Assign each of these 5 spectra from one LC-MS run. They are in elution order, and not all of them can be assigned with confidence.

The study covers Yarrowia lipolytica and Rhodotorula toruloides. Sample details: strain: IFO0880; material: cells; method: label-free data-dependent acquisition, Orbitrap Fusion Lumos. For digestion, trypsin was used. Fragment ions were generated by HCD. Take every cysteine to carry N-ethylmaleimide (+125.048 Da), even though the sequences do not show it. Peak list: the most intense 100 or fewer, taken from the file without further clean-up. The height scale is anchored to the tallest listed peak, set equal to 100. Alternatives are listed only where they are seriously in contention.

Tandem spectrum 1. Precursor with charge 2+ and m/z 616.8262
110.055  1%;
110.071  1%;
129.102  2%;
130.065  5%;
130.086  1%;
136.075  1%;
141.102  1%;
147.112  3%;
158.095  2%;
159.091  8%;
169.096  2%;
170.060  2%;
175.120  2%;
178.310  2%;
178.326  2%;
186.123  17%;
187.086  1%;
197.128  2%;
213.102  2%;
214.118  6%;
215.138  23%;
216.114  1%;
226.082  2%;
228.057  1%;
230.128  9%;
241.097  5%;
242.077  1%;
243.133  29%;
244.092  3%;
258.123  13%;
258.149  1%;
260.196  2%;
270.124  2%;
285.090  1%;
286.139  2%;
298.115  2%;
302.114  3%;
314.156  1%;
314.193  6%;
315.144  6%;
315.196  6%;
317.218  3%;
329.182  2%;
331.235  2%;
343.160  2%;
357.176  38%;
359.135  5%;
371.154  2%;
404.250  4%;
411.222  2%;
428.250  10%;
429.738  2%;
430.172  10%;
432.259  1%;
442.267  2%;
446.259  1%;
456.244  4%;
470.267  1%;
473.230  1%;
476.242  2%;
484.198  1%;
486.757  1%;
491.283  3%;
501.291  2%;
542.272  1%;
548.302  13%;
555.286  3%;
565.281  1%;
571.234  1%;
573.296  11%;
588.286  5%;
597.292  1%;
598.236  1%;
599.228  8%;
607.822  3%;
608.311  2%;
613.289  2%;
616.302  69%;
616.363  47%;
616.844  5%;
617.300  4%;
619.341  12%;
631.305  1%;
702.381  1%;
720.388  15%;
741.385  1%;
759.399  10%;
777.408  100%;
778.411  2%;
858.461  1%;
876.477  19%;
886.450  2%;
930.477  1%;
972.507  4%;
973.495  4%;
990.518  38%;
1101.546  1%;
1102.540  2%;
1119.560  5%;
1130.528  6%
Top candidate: LENVGTAGSSGLK
Match confidence: 0.99
Competing matches: none
Interpreted peaks: 129.102 (y(1)-H2O); 130.086 (y(1)-NH3); 147.112 (y(1)); 186.123 (internal NV-CO); 214.118 (internal NV); 215.138 (a(2)); 226.082 (internal EN-H2O); 243.133 (b(2)); 244.092 (internal EN); 260.196 (y(2)); 317.218 (y(3)); 329.182 (a(3)); 343.160 (internal ENV); 357.176 (b(3)); 404.250 (y(4)); 428.250 (a(4)); 429.738 (y(10)-H2O++); 456.244 (b(4)); 486.757 (y(11)-H2O++); 491.283 (y(5)); 548.302 (y(6)); 597.292 (b(6)-NH3); 607.822 (parent-H2O++); 608.311 (parent-NH3++); 619.341 (y(7)); 702.381 (y(8)-H2O); 720.388 (y(8)); 759.399 (y(9)-H2O); 777.408 (y(9)); 778.411 (y(9) isotope); 858.461 (y(10)-H2O); 876.477 (y(10)); 972.507 (y(11)-H2O); 973.495 (y(11)-NH3); 990.518 (y(11)); 1101.546 (y(12)-H2O); 1102.540 (y(12)-NH3); 1119.560 (y(12))

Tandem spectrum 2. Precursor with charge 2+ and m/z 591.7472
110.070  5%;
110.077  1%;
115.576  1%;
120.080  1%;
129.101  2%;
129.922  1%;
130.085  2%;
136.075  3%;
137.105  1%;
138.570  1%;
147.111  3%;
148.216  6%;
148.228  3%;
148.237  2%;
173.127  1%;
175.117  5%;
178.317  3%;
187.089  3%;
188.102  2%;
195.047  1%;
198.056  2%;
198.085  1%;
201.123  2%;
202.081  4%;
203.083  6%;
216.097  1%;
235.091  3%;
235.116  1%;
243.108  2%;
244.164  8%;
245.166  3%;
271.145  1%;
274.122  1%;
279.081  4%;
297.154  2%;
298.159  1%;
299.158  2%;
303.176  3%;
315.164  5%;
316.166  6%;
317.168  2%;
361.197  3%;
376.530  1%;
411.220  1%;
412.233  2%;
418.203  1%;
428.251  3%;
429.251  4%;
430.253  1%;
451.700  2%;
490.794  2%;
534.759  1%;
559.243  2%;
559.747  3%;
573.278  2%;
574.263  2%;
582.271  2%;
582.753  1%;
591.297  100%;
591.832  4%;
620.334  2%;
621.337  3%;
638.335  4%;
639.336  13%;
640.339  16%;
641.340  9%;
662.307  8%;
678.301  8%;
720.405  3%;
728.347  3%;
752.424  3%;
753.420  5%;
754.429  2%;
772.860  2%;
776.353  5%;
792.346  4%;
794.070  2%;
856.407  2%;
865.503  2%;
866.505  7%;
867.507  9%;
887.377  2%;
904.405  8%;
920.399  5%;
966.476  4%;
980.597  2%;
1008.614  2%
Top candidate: M[+15.9949]MQNPMMQR
Match confidence: 0.55
Competing matches: MM[+15.9949]QNPMMQR (prob. 0.35)
The site of the modification is ambiguous.
Interpreted peaks for the first candidate: 175.117 (y(1)); 279.081 (b(2)); 303.176 (y(2)); 559.747 (parent-CH4SO++); 662.307 (y(5)); 776.353 (y(6)); 887.377 (y(7)-NH3); 904.405 (y(7))

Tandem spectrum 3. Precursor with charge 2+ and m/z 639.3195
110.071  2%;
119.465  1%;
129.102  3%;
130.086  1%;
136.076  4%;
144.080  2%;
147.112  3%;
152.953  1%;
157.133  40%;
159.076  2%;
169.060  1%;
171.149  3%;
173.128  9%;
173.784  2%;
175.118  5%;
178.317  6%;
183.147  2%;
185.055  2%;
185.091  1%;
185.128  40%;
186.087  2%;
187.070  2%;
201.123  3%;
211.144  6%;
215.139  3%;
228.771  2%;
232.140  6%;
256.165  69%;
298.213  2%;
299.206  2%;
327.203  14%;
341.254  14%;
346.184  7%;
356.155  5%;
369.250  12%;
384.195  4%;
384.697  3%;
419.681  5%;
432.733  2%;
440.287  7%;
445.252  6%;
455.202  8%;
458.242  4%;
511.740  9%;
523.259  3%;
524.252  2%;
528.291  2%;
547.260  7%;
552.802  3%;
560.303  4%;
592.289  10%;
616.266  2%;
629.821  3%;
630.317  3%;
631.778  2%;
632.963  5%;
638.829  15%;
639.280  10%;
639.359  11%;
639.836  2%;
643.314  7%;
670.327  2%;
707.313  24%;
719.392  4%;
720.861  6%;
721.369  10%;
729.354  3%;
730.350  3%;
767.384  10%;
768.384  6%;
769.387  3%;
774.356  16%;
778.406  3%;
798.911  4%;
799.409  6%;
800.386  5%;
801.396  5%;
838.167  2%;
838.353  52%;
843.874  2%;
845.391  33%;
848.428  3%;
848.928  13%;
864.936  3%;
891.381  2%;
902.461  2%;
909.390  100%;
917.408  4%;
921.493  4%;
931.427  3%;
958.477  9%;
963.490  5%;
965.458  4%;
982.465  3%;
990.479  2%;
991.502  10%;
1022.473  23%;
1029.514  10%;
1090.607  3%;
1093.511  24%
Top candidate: ALAIAMDM[+15.9949]VNGR
Match confidence: 0.99
Competing matches: none
Interpreted peaks: 157.133 (a(2)); 175.118 (y(1)); 185.128 (b(2)); 232.140 (y(2)); 256.165 (b(3)); 298.213 (internal LAI); 341.254 (a(4)); 346.184 (y(3)); 369.250 (b(4)); 419.681 (y(7)++); 440.287 (b(5)); 445.252 (y(4)); 455.202 (y(8)++); 511.740 (y(9)++); 528.291 (y(5)-CH4SO); 547.260 (y(10)++); 592.289 (y(5)); 643.314 (y(6)-CH4SO); 707.313 (y(6)); 769.387 (b(8)-CH4SO); 774.356 (y(7)-CH4SO); 838.353 (y(7)); 845.391 (y(8)-CH4SO); 891.381 (y(8)-H2O); 909.390 (y(8)); 958.477 (y(9)-CH4SO); 1022.473 (y(9)); 1029.514 (y(10)-CH4SO); 1093.511 (y(10))

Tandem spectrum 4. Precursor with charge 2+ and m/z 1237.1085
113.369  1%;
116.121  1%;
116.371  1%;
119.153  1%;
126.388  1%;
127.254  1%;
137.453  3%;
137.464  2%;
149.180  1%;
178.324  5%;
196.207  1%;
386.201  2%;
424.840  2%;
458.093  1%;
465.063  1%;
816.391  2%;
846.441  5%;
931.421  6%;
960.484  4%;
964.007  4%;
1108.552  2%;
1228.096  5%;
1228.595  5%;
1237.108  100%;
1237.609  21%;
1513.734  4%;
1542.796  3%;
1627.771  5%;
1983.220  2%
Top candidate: WASSDLRDGNQALVNPMTIEQK
Match confidence: 0.90
Competing matches: none
Interpreted peaks: 386.201 (y(3)-H2O); 816.391 (b(7)); 846.441 (y(7)); 931.421 (b(8)); 960.484 (y(8)); 964.007 (y(17)++); 1108.552 (y(20)++); 1228.096 (parent-H2O++); 1228.595 (parent-H2O++ isotope); 1237.108 (parent++); 1237.609 (parent++ isotope); 1513.734 (b(14)); 1542.796 (y(14)); 1627.771 (b(15))

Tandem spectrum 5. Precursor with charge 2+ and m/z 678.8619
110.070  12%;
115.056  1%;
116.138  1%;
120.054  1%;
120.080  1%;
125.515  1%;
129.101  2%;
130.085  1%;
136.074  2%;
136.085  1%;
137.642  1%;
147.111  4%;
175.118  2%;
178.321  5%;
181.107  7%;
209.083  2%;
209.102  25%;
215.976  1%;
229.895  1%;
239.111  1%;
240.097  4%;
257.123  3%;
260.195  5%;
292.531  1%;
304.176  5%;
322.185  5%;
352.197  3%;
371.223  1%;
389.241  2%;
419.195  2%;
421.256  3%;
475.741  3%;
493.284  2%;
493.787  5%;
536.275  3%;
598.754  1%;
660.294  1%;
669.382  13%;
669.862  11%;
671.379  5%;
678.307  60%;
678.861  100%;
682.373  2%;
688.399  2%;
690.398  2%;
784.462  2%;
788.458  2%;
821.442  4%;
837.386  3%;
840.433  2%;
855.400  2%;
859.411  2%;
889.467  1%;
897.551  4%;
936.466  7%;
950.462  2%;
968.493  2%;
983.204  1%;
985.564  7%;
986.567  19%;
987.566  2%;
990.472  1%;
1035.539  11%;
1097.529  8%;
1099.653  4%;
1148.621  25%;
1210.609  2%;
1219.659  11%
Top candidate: HALVDMSTIELK
Match confidence: 0.99
Competing matches: none
Interpreted peaks: 110.070 (Imm-H); 129.101 (y(1)-H2O); 130.085 (y(1)-NH3); 147.111 (y(1)); 181.107 (a(2)); 209.102 (b(2)); 260.195 (y(2)); 304.176 (b(3)-H2O); 322.185 (b(3)); 371.223 (y(3)-H2O); 389.241 (y(3)); 419.195 (b(8)-H2O++); 421.256 (b(4)); 475.741 (b(9)-H2O++); 536.275 (b(5)); 669.862 (parent-H2O++); 678.861 (parent++); 690.398 (y(6)); 821.442 (y(7)); 837.386 (b(8)-H2O); 855.400 (b(8)); 936.466 (y(8)); 950.462 (b(9)-H2O); 968.493 (b(9)); 1035.539 (y(9)); 1097.529 (b(10)); 1148.621 (y(10)); 1210.609 (b(11)); 1219.659 (y(11))